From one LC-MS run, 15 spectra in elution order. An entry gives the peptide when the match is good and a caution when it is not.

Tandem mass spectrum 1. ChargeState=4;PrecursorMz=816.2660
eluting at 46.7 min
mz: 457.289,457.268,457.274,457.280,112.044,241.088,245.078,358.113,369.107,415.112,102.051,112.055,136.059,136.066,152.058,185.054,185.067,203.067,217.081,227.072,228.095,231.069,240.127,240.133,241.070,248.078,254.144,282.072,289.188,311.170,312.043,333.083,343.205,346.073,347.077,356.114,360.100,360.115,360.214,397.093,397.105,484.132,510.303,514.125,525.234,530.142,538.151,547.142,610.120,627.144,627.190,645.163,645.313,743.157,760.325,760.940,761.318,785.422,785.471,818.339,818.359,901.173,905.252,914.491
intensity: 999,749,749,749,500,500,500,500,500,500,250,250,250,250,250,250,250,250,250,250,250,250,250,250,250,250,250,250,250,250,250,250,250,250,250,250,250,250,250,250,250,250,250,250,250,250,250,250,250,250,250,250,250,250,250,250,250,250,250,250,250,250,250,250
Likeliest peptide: DDS(ph)DDDEEDS(ph)DDDDDDEDMEEAKPAAAK
ID confidence: 0.90
Assignments: 203.067 a2; 289.188 y3; 415.112 b4-H3PO4; 457.274 y5; 530.142 b5-H3PO4; 645.163 b6-H3PO4; 645.313 y12^2+; 760.325 y14^2+; 914.491 y9

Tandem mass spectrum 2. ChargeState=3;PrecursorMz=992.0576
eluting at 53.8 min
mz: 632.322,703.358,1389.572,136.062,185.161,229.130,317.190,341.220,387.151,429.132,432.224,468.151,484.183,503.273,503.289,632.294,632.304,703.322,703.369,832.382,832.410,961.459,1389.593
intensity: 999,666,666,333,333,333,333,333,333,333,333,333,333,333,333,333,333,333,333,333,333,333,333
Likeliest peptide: LVQEEDEEDEDGVDS(ph)EDEEAEADAAR
ID confidence: 0.60
Assignments: 229.130 y2-NH3; 317.190 y3; 341.220 b3; 387.151 int QEE; 432.224 y4; 632.304 y6; 832.382 y8

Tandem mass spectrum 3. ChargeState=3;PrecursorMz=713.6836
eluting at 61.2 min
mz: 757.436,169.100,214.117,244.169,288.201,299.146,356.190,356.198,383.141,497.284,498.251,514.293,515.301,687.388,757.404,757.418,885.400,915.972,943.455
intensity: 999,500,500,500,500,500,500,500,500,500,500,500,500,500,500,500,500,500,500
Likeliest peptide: AAAAAAAAAAAAPHT(ph)PSATPTAAR
ID confidence: 0.35
Other possibilities: AAAAAAAAAAAAPHTPS(ph)ATPTAAR 0.10; AAAAAAAAAAAAPHTPSAT(ph)PTAAR 0.10
The fragments leave the site open.
Assignments, taking the likeliest candidate: 214.117 b3; 356.190 b5; 497.284 y5-H2O; 515.301 y5; 687.388 y7

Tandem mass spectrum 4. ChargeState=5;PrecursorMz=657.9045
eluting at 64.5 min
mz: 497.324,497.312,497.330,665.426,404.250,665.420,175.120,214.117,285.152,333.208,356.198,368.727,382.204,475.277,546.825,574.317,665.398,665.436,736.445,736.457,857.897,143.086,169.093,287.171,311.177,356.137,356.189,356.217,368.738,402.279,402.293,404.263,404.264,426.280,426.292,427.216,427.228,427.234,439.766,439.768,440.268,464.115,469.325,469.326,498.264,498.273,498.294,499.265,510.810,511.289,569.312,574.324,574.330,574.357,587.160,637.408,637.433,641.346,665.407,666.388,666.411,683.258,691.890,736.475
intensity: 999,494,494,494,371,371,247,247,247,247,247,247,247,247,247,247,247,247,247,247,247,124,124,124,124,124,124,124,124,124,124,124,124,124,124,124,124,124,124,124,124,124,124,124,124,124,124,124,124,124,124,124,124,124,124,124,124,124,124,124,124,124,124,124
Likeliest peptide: RVVAAPAAAAAAAAAAAGS(ph)DDDDGAELS(ph)DGDVKR
ID confidence: 0.90
Assignments: 175.120 y1; 214.117 int AAA; 333.208 b7^2+; 368.727 b8^2+; 402.279 y3; 404.250 b9^2+; 426.280 b4; 439.766 b10^2+; 440.268 b10^2+ isotope; 469.325 a5; 475.277 b11^2+; 497.324 b5; 510.810 b12^2+; 574.330 y5; 665.407 b7; 736.445 b8

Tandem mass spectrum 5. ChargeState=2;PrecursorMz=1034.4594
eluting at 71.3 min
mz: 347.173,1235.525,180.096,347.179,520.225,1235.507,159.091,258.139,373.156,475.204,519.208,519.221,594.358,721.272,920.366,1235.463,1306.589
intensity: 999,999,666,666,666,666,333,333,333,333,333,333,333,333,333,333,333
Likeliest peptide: IM(ox)WADEAPAFGAASDGDGDR
ID confidence: 0.90
Assignments: 159.091 Imm-W; 347.173 y3; 519.221 y5; 721.272 y7; 920.366 y10; 1235.525 y13; 1306.589 y14

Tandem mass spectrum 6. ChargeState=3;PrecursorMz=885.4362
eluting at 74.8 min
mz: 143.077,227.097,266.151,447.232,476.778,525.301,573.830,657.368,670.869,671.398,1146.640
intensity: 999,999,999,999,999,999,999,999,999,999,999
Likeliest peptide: DAPSS(ph)PTSPEPPAPPPPPPTPLWGGK
ID confidence: 0.25
Other possibilities: DAPSSPTS(ph)PEPPAPPPPPPTPLWGGK 0.25; DAPS(ph)SPTSPEPPAPPPPPPTPLWGGK 0.05
The fragments leave the site open.
Assignments, taking the likeliest candidate: 266.151 int PPA; 447.232 y4; 525.301 y10^2+; 657.368 y6; 670.869 y13^2+; 1146.640 y11

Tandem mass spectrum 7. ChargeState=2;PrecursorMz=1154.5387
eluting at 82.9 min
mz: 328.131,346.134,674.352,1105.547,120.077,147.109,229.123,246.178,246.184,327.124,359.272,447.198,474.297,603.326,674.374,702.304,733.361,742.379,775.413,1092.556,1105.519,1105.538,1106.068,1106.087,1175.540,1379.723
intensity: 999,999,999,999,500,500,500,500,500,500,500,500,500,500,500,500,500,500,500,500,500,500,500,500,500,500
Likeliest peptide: S(ph)FEELDKDGDGFITAEDLVK
ID confidence: 0.90
Assignments: 246.178 y2; 346.134 b3-H3PO4; 359.272 y3; 474.297 y4; 603.326 y5; 674.374 y6; 775.413 y7; 1105.538 precursor-H3PO4^2+

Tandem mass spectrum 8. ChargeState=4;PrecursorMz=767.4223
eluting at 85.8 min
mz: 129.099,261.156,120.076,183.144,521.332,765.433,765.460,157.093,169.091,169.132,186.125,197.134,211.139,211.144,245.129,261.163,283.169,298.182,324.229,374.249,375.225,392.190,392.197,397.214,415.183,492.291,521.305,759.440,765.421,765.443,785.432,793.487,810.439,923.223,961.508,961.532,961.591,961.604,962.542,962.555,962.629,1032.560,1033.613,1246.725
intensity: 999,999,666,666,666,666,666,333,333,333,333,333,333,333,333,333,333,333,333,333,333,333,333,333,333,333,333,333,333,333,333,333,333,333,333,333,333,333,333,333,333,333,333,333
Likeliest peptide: GKPLLGEDGKPLPLTS(ph)HTLAPVPFFIGGK
ID confidence: 0.45
Other possibilities: GKPLLGEDGKPLPLT(ph)SHTLAPVPFFIGGK 0.40; GKPLLGEDGKPLPLTSHT(ph)LAPVPFFIGGK 0.05
The fragments leave the site open.
Assignments, taking the likeliest candidate: 186.125 b2; 261.156 y3; 324.229 int PLL; 392.197 int PFF; 397.214 b8-NH3^2+; 415.183 int LGED; 521.305 y5; 765.433 y7; 810.439 b8; 961.508 b18^2+; 1246.725 y12

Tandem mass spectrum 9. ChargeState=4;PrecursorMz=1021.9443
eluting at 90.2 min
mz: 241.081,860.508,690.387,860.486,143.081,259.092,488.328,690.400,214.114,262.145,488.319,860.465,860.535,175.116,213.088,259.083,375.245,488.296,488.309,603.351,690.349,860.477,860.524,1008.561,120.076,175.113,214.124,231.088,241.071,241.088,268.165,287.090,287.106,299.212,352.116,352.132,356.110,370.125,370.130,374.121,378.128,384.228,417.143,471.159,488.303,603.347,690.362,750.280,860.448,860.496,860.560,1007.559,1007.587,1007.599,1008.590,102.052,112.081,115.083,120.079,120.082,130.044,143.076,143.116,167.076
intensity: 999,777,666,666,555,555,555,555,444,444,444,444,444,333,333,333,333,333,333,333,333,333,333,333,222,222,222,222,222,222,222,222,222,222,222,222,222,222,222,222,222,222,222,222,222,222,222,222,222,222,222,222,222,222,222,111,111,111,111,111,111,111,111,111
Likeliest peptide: AAALGPLDDNM(ox)EEDDEEEEEEEEDAGNDFGLSDLLSR
ID confidence: 0.60
Assignments: 120.079 Imm-F; 143.081 b2; 175.116 y1; 384.228 b5; 488.319 y4; 603.347 y5; 690.387 y6; 860.486 y8; 1007.559 y9

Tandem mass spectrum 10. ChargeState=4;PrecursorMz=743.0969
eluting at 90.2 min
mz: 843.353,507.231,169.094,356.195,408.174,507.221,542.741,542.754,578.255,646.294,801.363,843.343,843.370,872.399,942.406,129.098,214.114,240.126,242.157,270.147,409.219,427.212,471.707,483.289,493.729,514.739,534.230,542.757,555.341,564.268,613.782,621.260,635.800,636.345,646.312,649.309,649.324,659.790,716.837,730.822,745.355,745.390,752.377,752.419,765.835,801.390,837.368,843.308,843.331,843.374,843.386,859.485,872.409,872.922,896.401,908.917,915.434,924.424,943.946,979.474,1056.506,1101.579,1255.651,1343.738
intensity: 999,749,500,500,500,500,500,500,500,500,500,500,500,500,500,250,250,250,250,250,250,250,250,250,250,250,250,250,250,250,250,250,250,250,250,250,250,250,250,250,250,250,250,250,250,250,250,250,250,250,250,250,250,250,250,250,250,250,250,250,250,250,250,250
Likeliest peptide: S(ph)RSFADVVAAAAAAAAAATGDRTSNSGAGS(ph)K
ID confidence: 0.25
Other possibilities: S(ph)RSFADVVAAAAAAAAAAT(ph)GDRTSNSGAGSK 0.15; SRS(ph)FADVVAAAAAAAAAATGDRTSNSGAGS(ph)K 0.15; SRS(ph)FADVVAAAAAAAAAAT(ph)GDRTSNSGAGSK 0.10
The fragments leave the site open.
Assignments, taking the likeliest candidate: 471.707 b8^2+; 507.221 b9^2+; 534.230 b10-NH3^2+; 542.741 b10^2+; 578.255 b11^2+; 613.782 b12^2+; 646.294 b6-H3PO4; 649.309 b13^2+; 716.837 y16-H3PO4^2+; 745.355 b7-H3PO4; 765.835 y16^2+; 801.363 y17^2+; 843.343 b7; 843.386 b27^3+; 872.399 y19^2+; 942.406 b8

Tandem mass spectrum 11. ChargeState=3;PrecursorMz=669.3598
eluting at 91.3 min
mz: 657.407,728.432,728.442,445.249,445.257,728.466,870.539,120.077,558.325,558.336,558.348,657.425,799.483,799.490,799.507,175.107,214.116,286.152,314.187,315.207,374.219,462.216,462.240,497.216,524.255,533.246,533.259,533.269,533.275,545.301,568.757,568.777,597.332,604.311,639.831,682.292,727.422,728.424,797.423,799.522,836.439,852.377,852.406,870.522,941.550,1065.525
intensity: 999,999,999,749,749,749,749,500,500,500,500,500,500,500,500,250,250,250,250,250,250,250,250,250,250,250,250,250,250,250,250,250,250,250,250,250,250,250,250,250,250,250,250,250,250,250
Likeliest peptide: T(ph)KSDAVVAAAAAAAAVLAAQR
ID confidence: 0.65
Other possibilities: TKS(ph)DAVVAAAAAAAAVLAAQR 0.35
The fragments leave the site open.
Assignments, taking the likeliest candidate: 286.152 y2-NH3; 374.219 y3; 445.249 y4; 462.216 b9^2+; 524.255 b11-H2O^2+; 533.246 b11^2+; 558.336 y5; 568.777 b12^2+; 657.407 y6; 682.292 b6; 728.442 y7; 799.483 y8; 852.377 b8; 870.522 y9; 941.550 y10

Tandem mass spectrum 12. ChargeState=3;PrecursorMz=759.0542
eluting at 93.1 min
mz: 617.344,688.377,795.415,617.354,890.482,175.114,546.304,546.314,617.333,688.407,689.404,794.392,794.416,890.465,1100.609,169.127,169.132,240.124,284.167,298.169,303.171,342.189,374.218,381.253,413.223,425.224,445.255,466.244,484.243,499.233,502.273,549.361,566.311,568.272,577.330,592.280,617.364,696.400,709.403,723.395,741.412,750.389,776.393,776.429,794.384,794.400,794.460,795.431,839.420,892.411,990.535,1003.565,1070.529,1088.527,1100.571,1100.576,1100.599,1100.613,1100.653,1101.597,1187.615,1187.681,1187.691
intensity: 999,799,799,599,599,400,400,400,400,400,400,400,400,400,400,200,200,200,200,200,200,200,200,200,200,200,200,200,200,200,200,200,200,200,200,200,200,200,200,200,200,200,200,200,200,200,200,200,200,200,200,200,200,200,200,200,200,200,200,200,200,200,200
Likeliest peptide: DLS(ph)PAGSLAPVSPLMAAATAAAGR
ID confidence: 0.40
Other possibilities: DLSPAGS(ph)LAPVSPLMAAATAAAGR 0.35; DLSPAGSLAPVS(ph)PLMAAATAAAGR 0.20
The fragments leave the site open.
Assignments, taking the likeliest candidate: 303.171 y3; 342.189 int PLM; 374.218 y4; 381.253 int LAPV; 413.223 int PLMA; 445.255 y5; 502.273 y11^2+; 546.304 y6; 617.333 y7; 688.377 y8; 741.412 y9-H2O; 794.400 b9-H3PO4; 890.465 y10; 990.535 b11-H3PO4; 1088.527 b11; 1100.599 y12; 1187.615 y13

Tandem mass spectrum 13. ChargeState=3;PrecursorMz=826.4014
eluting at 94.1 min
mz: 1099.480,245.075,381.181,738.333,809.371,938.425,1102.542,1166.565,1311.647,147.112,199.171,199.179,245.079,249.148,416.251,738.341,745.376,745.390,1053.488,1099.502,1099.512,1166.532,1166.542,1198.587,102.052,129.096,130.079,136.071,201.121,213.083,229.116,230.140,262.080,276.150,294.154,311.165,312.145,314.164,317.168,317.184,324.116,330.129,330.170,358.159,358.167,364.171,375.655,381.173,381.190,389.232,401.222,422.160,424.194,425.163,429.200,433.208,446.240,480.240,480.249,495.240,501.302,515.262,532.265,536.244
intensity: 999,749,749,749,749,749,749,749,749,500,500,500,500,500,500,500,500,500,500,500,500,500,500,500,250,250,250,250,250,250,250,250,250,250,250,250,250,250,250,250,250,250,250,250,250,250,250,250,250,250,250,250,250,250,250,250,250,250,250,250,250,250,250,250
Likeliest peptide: IIGFDEYM(ox)NLVLDEAEEVSM(ox)K
ID confidence: 0.90
Assignments: 147.112 y1; 199.179 a2; 294.154 y2; 317.184 y3-CH4SO; 330.129 int EAE; 358.159 int LDE; 381.181 y3; 416.251 y4-CH4SO; 429.200 int LDEA; 433.208 int IGFD; 480.249 y4; 738.333 y6; 738.341 y13-NH3^2+; 745.376 y7-CH4SO; 809.371 y7; 938.425 y8; 1099.480 b9; 1166.532 y10; 1311.647 b11

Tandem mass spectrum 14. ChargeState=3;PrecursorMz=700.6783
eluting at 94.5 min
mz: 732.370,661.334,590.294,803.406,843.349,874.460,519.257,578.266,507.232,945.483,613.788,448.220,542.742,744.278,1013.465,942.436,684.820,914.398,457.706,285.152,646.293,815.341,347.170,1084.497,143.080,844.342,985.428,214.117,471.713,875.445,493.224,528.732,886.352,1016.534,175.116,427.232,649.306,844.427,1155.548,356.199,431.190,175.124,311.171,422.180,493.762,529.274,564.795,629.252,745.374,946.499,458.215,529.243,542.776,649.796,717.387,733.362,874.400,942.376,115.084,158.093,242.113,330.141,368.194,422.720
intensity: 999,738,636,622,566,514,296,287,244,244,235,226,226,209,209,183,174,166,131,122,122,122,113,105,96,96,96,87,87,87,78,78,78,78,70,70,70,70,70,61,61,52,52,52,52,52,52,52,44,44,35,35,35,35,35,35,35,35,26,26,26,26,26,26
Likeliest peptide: SRS(ph)FADVVAAAAAAAAAATGDR
ID confidence: 0.75
Other possibilities: S(ph)RSFADVVAAAAAAAAAATGDR 0.20
The fragments leave the site open.
Assignments, taking the likeliest candidate: 158.093 y1-NH3; 175.124 y1; 330.141 y3-NH3; 347.170 y3; 422.180 b7^2+; 422.720 b8-H3PO4^2+; 431.190 y4-NH3; 448.220 y4; 471.713 b8^2+; 493.762 b10-H3PO4^2+; 507.232 b9^2+; 519.257 y5; 529.274 b11-H3PO4^2+; 542.742 b10^2+; 564.795 b12-H3PO4^2+; 578.266 b11^2+; 590.294 y6; 613.788 b12^2+; 629.252 b5; 646.293 b6-H3PO4; 649.306 b13^2+; 661.334 y7; 684.820 b14^2+; 732.370 y8; 744.278 b6; 745.374 b7-H3PO4; 803.406 y9; 843.349 b7; 844.427 b8-H3PO4; 945.483 y11; 1013.465 b9; 1016.534 y12; 1084.497 b10

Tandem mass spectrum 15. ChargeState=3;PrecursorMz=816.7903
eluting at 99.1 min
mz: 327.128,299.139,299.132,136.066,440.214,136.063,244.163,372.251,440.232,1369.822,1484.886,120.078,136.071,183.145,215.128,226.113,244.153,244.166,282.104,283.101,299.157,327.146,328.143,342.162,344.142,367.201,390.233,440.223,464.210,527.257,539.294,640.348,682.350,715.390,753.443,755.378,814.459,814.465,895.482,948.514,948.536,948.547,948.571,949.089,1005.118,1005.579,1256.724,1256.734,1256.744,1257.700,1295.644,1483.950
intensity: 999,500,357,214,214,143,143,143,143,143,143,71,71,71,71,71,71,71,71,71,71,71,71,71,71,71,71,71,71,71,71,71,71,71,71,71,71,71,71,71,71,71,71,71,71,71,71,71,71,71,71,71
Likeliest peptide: YYILPDSLNLDTLLVDIDKPK
ID confidence: 0.90
Assignments: 244.166 y2; 299.139 a2; 327.128 b2; 344.142 int DID; 372.251 y3; 390.233 int YIL; 440.214 b3; 715.390 y6; 814.465 y7; 948.514 y17^2+; 1256.724 y11

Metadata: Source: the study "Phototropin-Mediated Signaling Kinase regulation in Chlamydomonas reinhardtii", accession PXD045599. The sample was obtained from Chlamydomonas reinhardtii. Cleavage enzyme: trypsin. Mass spectrometer used: TripleTOF 5600.